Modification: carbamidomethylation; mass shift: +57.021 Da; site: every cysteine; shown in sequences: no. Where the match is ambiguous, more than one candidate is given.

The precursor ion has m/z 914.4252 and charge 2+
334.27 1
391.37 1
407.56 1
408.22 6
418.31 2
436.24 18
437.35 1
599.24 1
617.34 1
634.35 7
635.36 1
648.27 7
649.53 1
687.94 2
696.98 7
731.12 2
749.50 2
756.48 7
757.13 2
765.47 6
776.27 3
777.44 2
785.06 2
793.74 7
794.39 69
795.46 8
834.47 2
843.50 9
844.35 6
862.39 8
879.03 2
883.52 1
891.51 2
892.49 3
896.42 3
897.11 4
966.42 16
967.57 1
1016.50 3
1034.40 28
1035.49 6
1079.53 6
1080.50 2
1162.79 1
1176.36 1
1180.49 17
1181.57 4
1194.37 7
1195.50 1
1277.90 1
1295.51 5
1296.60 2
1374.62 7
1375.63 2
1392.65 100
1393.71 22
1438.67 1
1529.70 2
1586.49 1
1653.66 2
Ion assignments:
mz,ion
408.22,a5
436.24,b5
437.35,b5 iso1
634.35,y5
635.36,y5 iso1
648.27,b7
696.98,y12^2+
749.50,b8
756.48,y13-18^2+
765.47,y13^2+
776.27,y6-18
793.74,y14^2+
794.39,y6
795.46,y6 iso1
843.50,y15^2+
862.39,b9
879.03,y16^2+
892.49,y7-17
966.42,y8
967.57,y8 iso1
1016.50,b11-18
1034.40,b11
1035.49,b11 iso1
1079.53,y9
1080.50,y9 iso1
1180.49,y10
1181.57,y10 iso1
1194.37,b12
1195.50,b12 iso1
1295.51,y11
1296.60,y11 iso1
1374.62,y12-18
1392.65,y12
1393.71,y12 iso1
1438.67,b14
1653.66,b16
Peptide call: AAVGHPDTLGDCPFSQR (firm)
Molecular formula: C77H118N24O26S
Cleavages seen: 13 of 16
Measured neutral mass: 1826.836 Da
Order not fixed by the main ion series: G10-D11, P13-F14, S15-Q16

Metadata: The origin of the sample is Oryza sativa. The sample: material: undifferentiated cultured cells; extract: tryptic digest. The digest was prepared with trypsin. Analysis was carried out on LTQ Orbitrap. Fragment tolerance: 0.5 m/z.